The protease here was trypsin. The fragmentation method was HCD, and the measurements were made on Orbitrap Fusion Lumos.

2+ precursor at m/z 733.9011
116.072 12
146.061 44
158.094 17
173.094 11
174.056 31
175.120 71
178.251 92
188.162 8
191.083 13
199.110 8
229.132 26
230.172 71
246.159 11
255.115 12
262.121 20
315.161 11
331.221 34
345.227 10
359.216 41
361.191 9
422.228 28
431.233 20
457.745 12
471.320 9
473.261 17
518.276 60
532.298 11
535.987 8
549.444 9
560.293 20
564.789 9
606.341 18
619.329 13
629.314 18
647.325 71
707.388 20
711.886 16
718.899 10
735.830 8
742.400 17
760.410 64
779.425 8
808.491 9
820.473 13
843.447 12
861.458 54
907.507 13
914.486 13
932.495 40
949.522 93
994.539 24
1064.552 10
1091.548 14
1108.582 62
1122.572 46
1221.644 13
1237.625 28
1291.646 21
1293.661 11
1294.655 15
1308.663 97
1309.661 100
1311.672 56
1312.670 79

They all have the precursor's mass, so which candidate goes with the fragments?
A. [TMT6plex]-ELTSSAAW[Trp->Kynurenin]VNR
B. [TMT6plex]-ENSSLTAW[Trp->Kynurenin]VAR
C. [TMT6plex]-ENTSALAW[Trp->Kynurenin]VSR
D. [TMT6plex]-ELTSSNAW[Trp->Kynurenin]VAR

B

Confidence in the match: 90%
Identified fragments:
- y1, 175.12
- cleaved tag, 230.17
- b4, 647.33
- b5, 760.41
- y10, 1108.58
- y4-NH3, 518.28
- b6, 861.46
- b8, 1122.57
- b1, 359.22
- b7, 932.50
- a1, 331.22
- y2-NH3, 229.13
- y9, 994.54
- y6, 707.39
- internal AW[Trp->Kynurenin], 262.12
- b3, 560.29
- b4-H2O, 629.31
- y5, 606.34
- b5-H2O, 742.40
- y1-NH3, 158.09
- b2, 473.26
- y10-NH3, 1091.55
- y7, 820.47
- y8, 907.51
- b7-H2O, 914.49
- b9, 1221.64
- a4, 619.33
- b6-H2O, 843.45
- a3, 532.30
- internal TA, 173.09
- y2, 246.16
- y3, 345.23
- internal AW[Trp->Kynurenin]V, 361.19